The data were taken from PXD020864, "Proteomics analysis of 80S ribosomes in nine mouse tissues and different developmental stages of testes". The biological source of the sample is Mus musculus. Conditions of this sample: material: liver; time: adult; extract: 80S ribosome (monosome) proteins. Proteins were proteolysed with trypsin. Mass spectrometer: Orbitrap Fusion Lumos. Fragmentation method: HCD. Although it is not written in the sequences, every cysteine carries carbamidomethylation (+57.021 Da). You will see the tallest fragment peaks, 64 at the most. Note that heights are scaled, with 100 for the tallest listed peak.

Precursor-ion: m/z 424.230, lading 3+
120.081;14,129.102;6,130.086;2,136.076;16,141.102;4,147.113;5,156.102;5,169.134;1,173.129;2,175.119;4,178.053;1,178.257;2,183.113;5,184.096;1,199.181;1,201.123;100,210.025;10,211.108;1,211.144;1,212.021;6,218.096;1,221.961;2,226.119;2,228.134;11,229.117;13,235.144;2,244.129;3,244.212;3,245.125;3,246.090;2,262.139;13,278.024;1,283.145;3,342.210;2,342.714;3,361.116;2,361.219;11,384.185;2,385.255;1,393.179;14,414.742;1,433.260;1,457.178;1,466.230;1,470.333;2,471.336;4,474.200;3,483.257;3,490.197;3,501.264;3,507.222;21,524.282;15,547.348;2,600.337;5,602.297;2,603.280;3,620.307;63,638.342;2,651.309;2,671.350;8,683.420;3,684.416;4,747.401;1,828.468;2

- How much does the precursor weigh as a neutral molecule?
  By the relation M = (m/z − 1.00728) × 3, M is 1269.668 Da.

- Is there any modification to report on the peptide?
  No reportable modification.

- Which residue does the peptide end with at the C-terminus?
  Arginine, written R.

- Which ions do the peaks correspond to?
  175.119: y1 +R, 361.219: y3 +VS, 524.282: y4 +Y, 671.350: y5 +F, 244.129: b2 +KD, 501.264: b5 +AVS, 600.337: b6 +V, 747.401: b7 +F, 245.125: y2-NH3, 226.119: b2-H2O, 483.257: b5-H2O, 120.081: immonium F, 136.076: immonium Y

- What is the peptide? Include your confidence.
  KDAVSVFYVSR (very high, 99%)

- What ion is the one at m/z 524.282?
  m/z 524.282, ion y4, the last 4 residues (YVSR), charge 1+.

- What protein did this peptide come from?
  Long-chain fatty acid transport protein 2 (Slc27a2, O35488), residues 174 to 184.

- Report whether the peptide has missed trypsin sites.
  Yes, 1: after K1.

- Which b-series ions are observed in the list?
  b2, b5, b6 and b7.